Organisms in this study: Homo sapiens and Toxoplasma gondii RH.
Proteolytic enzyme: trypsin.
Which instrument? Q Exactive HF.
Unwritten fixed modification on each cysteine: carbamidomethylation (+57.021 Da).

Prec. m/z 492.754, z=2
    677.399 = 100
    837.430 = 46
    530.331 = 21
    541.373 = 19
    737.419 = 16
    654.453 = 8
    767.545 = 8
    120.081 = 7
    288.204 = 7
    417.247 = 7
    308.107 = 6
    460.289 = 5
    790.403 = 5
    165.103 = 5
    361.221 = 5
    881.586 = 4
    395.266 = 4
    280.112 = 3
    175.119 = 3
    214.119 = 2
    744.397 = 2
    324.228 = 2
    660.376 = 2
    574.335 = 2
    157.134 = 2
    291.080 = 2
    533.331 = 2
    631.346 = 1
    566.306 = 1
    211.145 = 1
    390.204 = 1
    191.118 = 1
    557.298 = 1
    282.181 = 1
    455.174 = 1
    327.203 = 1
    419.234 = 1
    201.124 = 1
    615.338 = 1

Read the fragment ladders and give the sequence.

The 2+ precursor ion, m/z 492.754, has neutral mass 983.493 Da.

Beginning at water plus a proton (19.018), read the y ions from the C-terminus:
y1 175.119: +156.101 = R
y2 288.204: +113.085 = L/I
y3 417.247: +129.043 = E
y4 530.331: +113.084 = L/I
y5 677.399: +147.068 = F
y6 837.430: +160.031 = C(+57.02)
Last y -> MH+ (whole peptide): 147.07 = F

b series, N-terminal residue first, counted from a proton (1.007):
b2 308.107: +307.100 = a gap consistent with C(+57.02) + F
b3 455.174: +147.067 = F

The matched sequence, FCFIELR, has a theoretical mass of 983.490 Da. The masses do not tell L from I, so that choice is not read from the ladders.

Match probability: 0.99
Ion assignments: 175.119 y1+ | 288.204 y2+ | 417.247 y3+ | 530.331 y4+ | 677.399 y5+ | 837.430 y6+ | 308.107 b2+ | 455.174 b3+ | 660.376 y5-NH3+ | 280.112 a2+ | 390.204 internal FIE | 120.081 imm. F